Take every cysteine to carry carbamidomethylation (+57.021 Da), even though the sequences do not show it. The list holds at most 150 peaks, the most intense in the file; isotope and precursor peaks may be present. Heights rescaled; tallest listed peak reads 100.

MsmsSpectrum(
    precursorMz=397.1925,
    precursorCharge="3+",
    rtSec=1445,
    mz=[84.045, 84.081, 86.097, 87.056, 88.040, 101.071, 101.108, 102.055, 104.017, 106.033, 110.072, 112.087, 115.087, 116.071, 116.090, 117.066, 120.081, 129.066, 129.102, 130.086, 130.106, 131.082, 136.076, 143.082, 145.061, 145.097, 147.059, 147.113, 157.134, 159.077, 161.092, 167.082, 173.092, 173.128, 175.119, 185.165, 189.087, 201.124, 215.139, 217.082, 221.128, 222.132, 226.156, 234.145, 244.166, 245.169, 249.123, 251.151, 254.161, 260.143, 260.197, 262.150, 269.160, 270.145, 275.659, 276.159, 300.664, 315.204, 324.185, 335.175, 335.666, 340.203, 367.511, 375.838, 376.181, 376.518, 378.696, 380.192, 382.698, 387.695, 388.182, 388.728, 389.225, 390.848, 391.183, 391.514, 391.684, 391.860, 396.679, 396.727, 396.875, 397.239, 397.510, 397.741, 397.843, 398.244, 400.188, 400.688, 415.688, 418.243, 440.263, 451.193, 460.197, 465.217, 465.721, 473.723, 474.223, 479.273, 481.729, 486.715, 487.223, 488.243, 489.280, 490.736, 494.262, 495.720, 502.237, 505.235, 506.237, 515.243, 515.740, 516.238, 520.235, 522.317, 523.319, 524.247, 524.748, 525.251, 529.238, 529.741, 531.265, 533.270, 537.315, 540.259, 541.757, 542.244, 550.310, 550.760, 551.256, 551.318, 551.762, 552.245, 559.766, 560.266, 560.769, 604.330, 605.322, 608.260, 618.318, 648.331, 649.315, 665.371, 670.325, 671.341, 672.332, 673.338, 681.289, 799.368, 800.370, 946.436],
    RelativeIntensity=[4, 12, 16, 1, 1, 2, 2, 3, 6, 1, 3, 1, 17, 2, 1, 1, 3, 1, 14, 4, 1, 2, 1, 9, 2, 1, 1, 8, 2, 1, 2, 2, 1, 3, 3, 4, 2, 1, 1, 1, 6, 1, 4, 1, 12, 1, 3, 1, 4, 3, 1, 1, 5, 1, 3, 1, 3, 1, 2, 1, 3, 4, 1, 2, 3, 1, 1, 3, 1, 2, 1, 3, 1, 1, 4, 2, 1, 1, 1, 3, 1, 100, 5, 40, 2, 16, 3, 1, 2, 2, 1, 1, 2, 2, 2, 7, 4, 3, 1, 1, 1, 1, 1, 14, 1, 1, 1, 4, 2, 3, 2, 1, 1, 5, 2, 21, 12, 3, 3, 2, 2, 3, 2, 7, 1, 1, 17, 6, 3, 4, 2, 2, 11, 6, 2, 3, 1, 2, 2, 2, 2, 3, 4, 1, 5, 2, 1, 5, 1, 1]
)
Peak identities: 524.247: y8^2+, 115.087: a2, 129.102: y1-H2O, 524.748: y8^2+ M+1, 84.081: immonium K-NH3, 559.766: y9^2+, 143.082: b2, 147.113: y1, 473.723: y7^2+, 550.760: y9-H2O^2+, 560.266: y9^2+ M+1, 799.368: y6, 84.045: immonium E-H2O, 670.325: y5, 474.223: y7^2+ M+1, 130.086: y1-NH3, 400.188: y6^2+, 110.072: immonium H, 515.243: y8-H2O^2+, 102.055: immonium E, 525.251: y8^2+ M+2, 533.270: y4, 335.666: y5^2+, 120.081: immonium F, 551.256: y9-H2O^2+ M+1, 560.769: y9^2+ M+2, 515.740: y8-H2O^2+ M+1, 101.108: immonium K, 418.243: y3, 551.762: y9-H2O^2+ M+2, 800.370: y6 M+1, 516.238: y8-H2O^2+ M+2, 88.040: immonium D, 520.235: b5, 116.090: a2 M+1, 112.087: immonium R-NH3, 130.106: y1-H2O M+1, 400.688: y6^2+ M+1, 946.436: y7
Top hit: AATFEHDRDK [0.99]
Matched intensity: 30%; Backbone bonds with an ion: 8 of 9; Organism: Homo sapiens; Residues whose order the peaks leave open: R8-D9

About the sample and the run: Sample organism: Homo sapiens. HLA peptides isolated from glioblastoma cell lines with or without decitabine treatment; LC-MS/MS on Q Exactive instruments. Experimental condition: material: glioblastoma cell line cells. Method used for fragmentation: HCD.